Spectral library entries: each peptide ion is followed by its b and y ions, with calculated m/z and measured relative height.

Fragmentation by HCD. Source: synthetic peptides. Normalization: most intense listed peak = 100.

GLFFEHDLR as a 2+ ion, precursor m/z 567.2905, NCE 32
MZ=171.113|INT=20 b2+;
MZ=175.119|INT=12 y1+;
MZ=270.648|INT=14 y4++;
MZ=288.203|INT=100 y2+;
MZ=318.181|INT=24 b3+;
MZ=335.169|INT=7 y5++;
MZ=366.179|INT=1 b6++;
MZ=403.230|INT=14 y3+;
MZ=408.704|INT=34 y6++;
MZ=465.250|INT=2 b4+;
MZ=482.238|INT=57 y7++;
MZ=538.780|INT=5 y8++;
MZ=540.289|INT=49 y4+;
MZ=594.292|INT=1 b5+;
MZ=669.331|INT=66 y5+;
MZ=731.351|INT=2 b6+;
MZ=816.400|INT=81 y6+;
MZ=846.378|INT=11 b7+;
MZ=959.462|INT=1 b8+;
MZ=963.468|INT=46 y7+

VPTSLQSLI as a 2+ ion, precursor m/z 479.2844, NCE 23
MZ=132.102|INT=100 y1+;
MZ=245.186|INT=32 y2+;
MZ=626.351|INT=26 b6+;
MZ=713.383|INT=79 b7+;
MZ=826.467|INT=43 b8+

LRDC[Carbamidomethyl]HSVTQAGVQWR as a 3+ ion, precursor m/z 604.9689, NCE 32
MZ=175.119|INT=12 y1+;
MZ=341.658|INT=44 b5++;
MZ=361.198|INT=11 y2+;
MZ=385.174|INT=100 b6++;
MZ=385.219|INT=9 b3+;
MZ=434.708|INT=30 b7++;
MZ=485.232|INT=18 b8++;
MZ=489.257|INT=18 y3+;
MZ=545.250|INT=10 b4+;
MZ=549.261|INT=26 b9++;
MZ=584.780|INT=15 b10++;
MZ=588.325|INT=10 y4+;
MZ=613.291|INT=8 b11++;
MZ=645.347|INT=73 y5+;
MZ=662.825|INT=3 b12++;
MZ=682.309|INT=23 b5+;
MZ=716.384|INT=85 y6+;
MZ=769.341|INT=17 b6+;
MZ=844.442|INT=44 y7+;
MZ=868.409|INT=13 b7+;
MZ=945.490|INT=79 y8+;
MZ=969.457|INT=4 b8+;
MZ=1044.558|INT=12 y9+;
MZ=1131.591|INT=9 y10+

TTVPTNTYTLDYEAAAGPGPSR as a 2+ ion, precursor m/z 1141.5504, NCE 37
MZ=175.119|INT=14 y1+;
MZ=203.103|INT=18 b2+;
MZ=359.204|INT=14 y3+;
MZ=513.278|INT=27 y5+;
MZ=570.299|INT=45 y6+;
MZ=641.337|INT=25 y7+;
MZ=712.374|INT=27 y8+;
MZ=783.411|INT=42 y9+;
MZ=912.453|INT=34 y10+;
MZ=1075.517|INT=100 y11+;
MZ=1190.544|INT=84 y12+;
MZ=1303.628|INT=67 y13+;
MZ=1404.675|INT=77 y14+;
MZ=1567.739|INT=57 y15+;
MZ=1668.786|INT=15 y16+;
MZ=1980.930|INT=25 y19+

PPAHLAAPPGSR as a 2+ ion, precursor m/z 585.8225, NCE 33
MZ=175.119|INT=27 y1+;
MZ=195.113|INT=17 b2+;
MZ=266.150|INT=19 b3+;
MZ=403.209|INT=30 b4+;
MZ=416.225|INT=5 y4+;
MZ=453.251|INT=32 y9++;
MZ=488.770|INT=4 y10++;
MZ=513.278|INT=50 y5+;
MZ=516.293|INT=18 b5+;
MZ=537.296|INT=42 y11++;
MZ=584.315|INT=43 y6+;
MZ=587.330|INT=13 b6+;
MZ=655.352|INT=100 y7+;
MZ=658.367|INT=25 b7+;
MZ=768.436|INT=65 y8+;
MZ=905.495|INT=24 y9+;
MZ=976.532|INT=22 y10+;
MZ=996.526|INT=9 b11+;
MZ=1073.585|INT=18 y11+

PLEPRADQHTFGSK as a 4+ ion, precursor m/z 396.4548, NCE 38
MZ=147.113|INT=78 y1+;
MZ=211.144|INT=67 b2+;
MZ=219.621|INT=1 y4++;
MZ=226.119|INT=4 y6+++;
MZ=234.145|INT=57 y2+;
MZ=291.166|INT=100 y3+;
MZ=307.147|INT=3 y8+++;
MZ=338.674|INT=6 y6++;
MZ=340.187|INT=32 b3+;
MZ=348.846|INT=2 b9+++;
MZ=390.206|INT=20 b7++;
MZ=415.211|INT=2 y11+++;
MZ=438.235|INT=72 y4+;
MZ=454.235|INT=69 b8++;
MZ=522.765|INT=6 b9++;
MZ=539.282|INT=45 y5+;
MZ=622.313|INT=18 y11++;
MZ=676.341|INT=5 y6+;
MZ=686.834|INT=3 y12++;
MZ=779.405|INT=36 b7+;
MZ=804.400|INT=2 y7+;
MZ=907.463|INT=25 b8+

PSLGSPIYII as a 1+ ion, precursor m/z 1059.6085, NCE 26
MZ=298.176|INT=5 b3+;
MZ=355.198|INT=8 b4+;
MZ=408.249|INT=6 y3+;
MZ=442.230|INT=28 b5+;
MZ=539.282|INT=11 b6+;
MZ=618.386|INT=63 y5+;
MZ=652.366|INT=55 b7+;
MZ=705.418|INT=7 y6+;
MZ=762.440|INT=2 y7+;
MZ=815.430|INT=80 b8+;
MZ=875.524|INT=7 y8+;
MZ=928.514|INT=100 b9+;
MZ=962.556|INT=3 y9+

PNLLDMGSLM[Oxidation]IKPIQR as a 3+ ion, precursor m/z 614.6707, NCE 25
MZ=175.119|INT=2 y1+;
MZ=212.103|INT=55 b2+;
MZ=325.187|INT=42 b3+;
MZ=438.271|INT=13 b4+;
MZ=451.268|INT=3 y7++;
MZ=513.314|INT=24 y4+;
MZ=551.326|INT=2 y9++;
MZ=553.298|INT=14 b5+;
MZ=579.837|INT=28 y10++;
MZ=641.409|INT=6 y5+;
MZ=645.357|INT=45 y11++;
MZ=702.871|INT=100 y12++;
MZ=754.493|INT=3 y6+;
MZ=759.413|INT=96 y13++;
MZ=815.955|INT=71 y14++;
MZ=872.976|INT=47 y15++

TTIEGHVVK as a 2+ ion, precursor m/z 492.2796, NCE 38
MZ=147.113|INT=41 y1+;
MZ=203.103|INT=66 b2+;
MZ=246.181|INT=20 y2+;
MZ=320.158|INT=2 b6++;
MZ=345.250|INT=23 y3+;
MZ=391.232|INT=4 y7++;
MZ=441.756|INT=2 y8++;
MZ=482.309|INT=16 y4+;
MZ=539.330|INT=62 y5+;
MZ=639.310|INT=9 b6+;
MZ=668.373|INT=100 y6+;
MZ=738.378|INT=3 b7+;
MZ=781.457|INT=62 y7+;
MZ=882.504|INT=10 y8+

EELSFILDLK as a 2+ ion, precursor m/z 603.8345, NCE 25
MZ=147.113|INT=16 y1+;
MZ=259.092|INT=49 b2+;
MZ=260.197|INT=26 y2+;
MZ=372.177|INT=8 b3+;
MZ=375.224|INT=28 y3+;
MZ=418.250|INT=7 y7++;
MZ=474.792|INT=11 y8++;
MZ=488.308|INT=48 y4+;
MZ=601.392|INT=59 y5+;
MZ=748.460|INT=67 y6+;
MZ=835.492|INT=100 y7+;
MZ=948.576|INT=49 y8+

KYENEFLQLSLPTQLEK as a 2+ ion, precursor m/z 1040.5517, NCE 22
MZ=147.113|INT=2 y1+;
MZ=276.155|INT=7 y2+;
MZ=292.166|INT=5 b2+;
MZ=389.239|INT=12 y3+;
MZ=421.208|INT=10 b3+;
MZ=517.298|INT=5 y4+;
MZ=535.251|INT=3 b4+;
MZ=664.294|INT=14 b5+;
MZ=715.398|INT=100 y6+;
MZ=811.362|INT=15 b6+;
MZ=828.483|INT=23 y7+;
MZ=894.973|INT=1 y15++;
MZ=902.978|INT=6 b15++;
MZ=915.515|INT=56 y8+;
MZ=924.446|INT=26 b7+;
MZ=967.499|INT=18 b16++;
MZ=976.504|INT=23 y16++;
MZ=1028.599|INT=43 y9+;
MZ=1052.505|INT=29 b8+;
MZ=1156.657|INT=36 y10+;
MZ=1165.589|INT=42 b9+;
MZ=1252.621|INT=19 b10+;
MZ=1269.741|INT=18 y11+;
MZ=1365.705|INT=66 b11+;
MZ=1416.810|INT=19 y12+;
MZ=1545.852|INT=7 y13+;
MZ=1563.805|INT=3 b13+;
MZ=1659.895|INT=8 y14+;
MZ=1691.864|INT=3 b14+;
MZ=1788.938|INT=3 y15+;
MZ=1804.948|INT=6 b15+;
MZ=1933.991|INT=3 b16+

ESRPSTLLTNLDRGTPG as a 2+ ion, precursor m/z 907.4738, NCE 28
MZ=173.092|INT=23 y2+;
MZ=217.082|INT=4 b2+;
MZ=373.183|INT=31 b3+;
MZ=465.736|INT=2 y9++;
MZ=487.262|INT=37 y5+;
MZ=602.289|INT=3 y6+;
MZ=658.315|INT=2 b6+;
MZ=715.373|INT=2 y7+;
MZ=721.386|INT=3 y14++;
MZ=742.397|INT=15 b13++;
MZ=770.908|INT=4 b14++;
MZ=771.400|INT=5 b7+;
MZ=799.436|INT=5 y15++;
MZ=821.431|INT=19 b15++;
MZ=829.416|INT=2 y8+;
MZ=842.952|INT=100 y16++;
MZ=869.958|INT=3 b16++;
MZ=884.484|INT=5 b8+;
MZ=930.464|INT=8 y9+;
MZ=1043.548|INT=6 y10+;
MZ=1099.574|INT=4 b10+;
MZ=1156.632|INT=4 y11+;
MZ=1257.680|INT=3 y12+;
MZ=1327.685|INT=24 b12+;
MZ=1441.765|INT=29 y14+

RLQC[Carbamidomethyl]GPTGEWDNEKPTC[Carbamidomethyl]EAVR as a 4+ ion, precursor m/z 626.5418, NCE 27
MZ=175.119|INT=6 y1+;
MZ=199.629|INT=2 b3++;
MZ=270.192|INT=9 b2+;
MZ=274.187|INT=2 y2+;
MZ=279.644|INT=4 b4++;
MZ=308.155|INT=9 b5++;
MZ=317.652|INT=2 y5++;
MZ=345.224|INT=6 y3+;
MZ=356.682|INT=3 b6++;
MZ=398.251|INT=34 b3+;
MZ=407.205|INT=22 b7++;
MZ=416.703|INT=19 y7++;
MZ=435.716|INT=7 b8++;
MZ=440.207|INT=2 y11+++;
MZ=474.267|INT=6 y4+;
MZ=480.750|INT=12 y8++;
MZ=500.237|INT=11 b9++;
MZ=502.233|INT=26 y12+++;
MZ=545.271|INT=6 y9++;
MZ=558.282|INT=23 b4+;
MZ=593.277|INT=8 b10++;
MZ=602.293|INT=33 y10++;
MZ=615.303|INT=86 b5+;
MZ=630.288|INT=33 y16+++;
MZ=634.298|INT=4 y5+;
MZ=649.295|INT=5 y17+++;
MZ=650.791|INT=4 b11++;
MZ=659.806|INT=89 y11++;
MZ=702.639|INT=4 y18+++;
MZ=735.345|INT=4 y6+;
MZ=745.325|INT=4 y19+++;
MZ=752.846|INT=100 y12++;
MZ=772.333|INT=1 b13++;
MZ=813.404|INT=23 b7+;
MZ=817.367|INT=22 y13++;
MZ=832.398|INT=59 y7+;
MZ=845.878|INT=71 y14++;
MZ=870.425|INT=15 b8+;
MZ=896.402|INT=32 y15++;
MZ=944.928|INT=22 y16++;
MZ=960.493|INT=5 y8+;
MZ=973.439|INT=6 y17++;
MZ=999.468|INT=28 b9+

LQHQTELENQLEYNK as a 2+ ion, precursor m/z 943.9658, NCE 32
MZ=147.113|INT=21 y1+;
MZ=242.150|INT=23 b2+;
MZ=261.156|INT=73 y2+;
MZ=379.209|INT=100 b3+;
MZ=424.219|INT=80 y3+;
MZ=490.246|INT=5 b8++;
MZ=507.267|INT=43 b4+;
MZ=547.267|INT=14 b9++;
MZ=553.262|INT=61 y4+;
MZ=608.315|INT=18 b5+;
MZ=611.297|INT=21 b10++;
MZ=666.346|INT=31 y5+;
MZ=667.839|INT=8 b11++;
MZ=732.360|INT=7 b12++;
MZ=737.358|INT=28 b6+;
MZ=754.865|INT=3 y12++;
MZ=794.404|INT=13 y6+;
MZ=823.394|INT=90 y13++;
MZ=850.442|INT=24 b7+;
MZ=908.447|INT=38 y7+;
MZ=979.484|INT=29 b8+;
MZ=1037.490|INT=29 y8+;
MZ=1093.527|INT=24 b9+;
MZ=1150.574|INT=28 y9+;
MZ=1221.586|INT=21 b10+;
MZ=1279.616|INT=23 y10+;
MZ=1334.670|INT=13 b11+;
MZ=1380.664|INT=68 y11+;
MZ=1463.713|INT=13 b12+;
MZ=1508.723|INT=27 y12+;
MZ=1626.776|INT=3 b13+;
MZ=1645.782|INT=13 y13+